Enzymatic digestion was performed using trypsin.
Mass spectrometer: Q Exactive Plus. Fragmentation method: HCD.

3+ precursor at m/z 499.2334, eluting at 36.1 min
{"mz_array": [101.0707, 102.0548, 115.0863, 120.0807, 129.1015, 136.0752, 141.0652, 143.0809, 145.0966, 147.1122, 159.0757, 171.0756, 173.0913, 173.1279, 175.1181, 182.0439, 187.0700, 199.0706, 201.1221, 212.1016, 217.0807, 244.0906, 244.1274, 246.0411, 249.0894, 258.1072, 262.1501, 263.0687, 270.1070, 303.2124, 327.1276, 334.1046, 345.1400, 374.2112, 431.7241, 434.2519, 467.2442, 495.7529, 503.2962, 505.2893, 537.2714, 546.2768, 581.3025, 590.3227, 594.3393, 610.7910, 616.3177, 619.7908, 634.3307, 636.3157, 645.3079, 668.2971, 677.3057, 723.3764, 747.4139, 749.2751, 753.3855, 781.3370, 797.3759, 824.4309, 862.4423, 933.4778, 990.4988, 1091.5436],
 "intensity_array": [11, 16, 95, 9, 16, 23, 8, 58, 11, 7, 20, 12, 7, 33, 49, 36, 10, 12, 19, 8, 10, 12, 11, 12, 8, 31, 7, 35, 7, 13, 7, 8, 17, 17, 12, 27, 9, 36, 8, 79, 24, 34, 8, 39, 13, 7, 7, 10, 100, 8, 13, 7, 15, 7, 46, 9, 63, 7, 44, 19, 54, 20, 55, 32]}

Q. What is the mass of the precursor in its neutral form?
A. In daltons, 1494.678, from (m/z − 1.00728) × 3.

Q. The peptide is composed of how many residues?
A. The peptide is 14 residues long.

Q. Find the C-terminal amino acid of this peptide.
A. That is arginine (R).

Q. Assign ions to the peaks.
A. 634.3307 (y5); 115.0863 (a2); 505.2893 (y4); 143.0809 (b2); 990.4988 (y9); 862.4423 (y7); 175.1181 (y1); 747.4139 (y6); 495.7529 (y9^2); 263.0687 (int. DM(+15.99)); 546.2768 (y10^2); 1091.5436 (y10); 258.1072 (b3); 434.2519 (y3); 537.2714 (y10-H2O^2); 159.0757 (int. TG); 933.4778 (y8); 374.2112 (y6^2); 345.1400 (int. TGAD); 102.0548 (immonium E); 677.3057 (y12^2); 303.2124 (y2); 645.3079 (y12-CH4SO^2); 431.7241 (y7^2); 244.0906 (int. GAD); 619.7908 (y11^2); 187.0700 (int. AD); 749.2751 (b8); 467.2442 (y8^2); 141.0652 (int. TG-H2O); 334.1046 (int. ADM(+15.99)); 249.0894 (int. M(+15.99)T); 668.2971 (y12-H2O^2); 616.3177 (y5-H2O); 610.7910 (y11-H2O^2)

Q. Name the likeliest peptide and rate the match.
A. AADM(+15.99)TGADIEAMKR (confidence 0.99)

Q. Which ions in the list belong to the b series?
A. b2, b3 and b8.

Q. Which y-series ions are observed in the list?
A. y1, y2, y3, y4, y5, y6, y7, y8, y9, y10, y11 and y12.

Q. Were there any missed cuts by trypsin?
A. 1; cleavage was missed after K13.

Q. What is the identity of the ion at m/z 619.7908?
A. The m/z 619.7908 peak is y11^2, meaning the last 11 residues (MTGADIEAMKR), charge 2+.